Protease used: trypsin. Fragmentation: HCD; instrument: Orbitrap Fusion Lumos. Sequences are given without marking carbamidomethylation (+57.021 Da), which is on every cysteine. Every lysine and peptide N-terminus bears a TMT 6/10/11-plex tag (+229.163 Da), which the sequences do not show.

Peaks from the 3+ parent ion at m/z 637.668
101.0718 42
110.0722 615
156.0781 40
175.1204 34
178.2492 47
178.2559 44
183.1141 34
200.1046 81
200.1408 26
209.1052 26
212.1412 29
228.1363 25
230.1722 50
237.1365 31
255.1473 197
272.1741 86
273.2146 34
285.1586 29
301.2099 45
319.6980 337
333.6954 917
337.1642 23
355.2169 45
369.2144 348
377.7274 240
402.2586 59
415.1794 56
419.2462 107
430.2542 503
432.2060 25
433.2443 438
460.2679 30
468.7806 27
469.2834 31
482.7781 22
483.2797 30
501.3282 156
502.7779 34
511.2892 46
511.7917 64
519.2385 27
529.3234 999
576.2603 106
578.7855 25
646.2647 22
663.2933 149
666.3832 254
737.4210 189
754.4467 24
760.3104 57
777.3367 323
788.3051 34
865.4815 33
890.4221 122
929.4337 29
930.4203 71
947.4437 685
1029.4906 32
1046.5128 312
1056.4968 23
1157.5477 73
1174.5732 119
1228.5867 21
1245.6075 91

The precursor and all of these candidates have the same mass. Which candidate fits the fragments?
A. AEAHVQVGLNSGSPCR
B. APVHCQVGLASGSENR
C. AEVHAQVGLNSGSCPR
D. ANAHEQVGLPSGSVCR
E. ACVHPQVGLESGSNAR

(C)

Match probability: 0.99
Interpreted peaks:
ion	m/z
y1	175.1204
y2	272.1741
y3	432.2060
y4	519.2385
y5	576.2603
y6	663.2933
y7	777.3367
y8	890.4221
y9	947.4437
y10	1046.5128
y11	1174.5732
y12	1245.6075
b1	301.2099
b2	430.2542
b3	529.3234
b4	666.3832
b4++	333.6954
b5	737.4210
b5++	369.2144
b6	865.4815
b6++	433.2443
b7++	482.7781
b8++	511.2892
y2-NH3	255.1473
y3-NH3	415.1794
y6-NH3	646.2647
y7-NH3	760.3104
y9-H2O	929.4337
y9-NH3	930.4203
y10-NH3	1029.4906
y11-NH3	1157.5477
y11-H2O++	578.7855
y12-NH3	1228.5867
b8-NH3++	502.7779
a1	273.2146
a2	402.2586
a3	501.3282
internal-AQ	200.1046
internal-QV-CO	200.1408
internal-HA	209.1052
internal-QV	228.1363
internal-VH	237.1365
internal-QVG	285.1586
internal-HAQ	337.1642
imm Q	101.0718
imm H	110.0722
intact tag	230.1722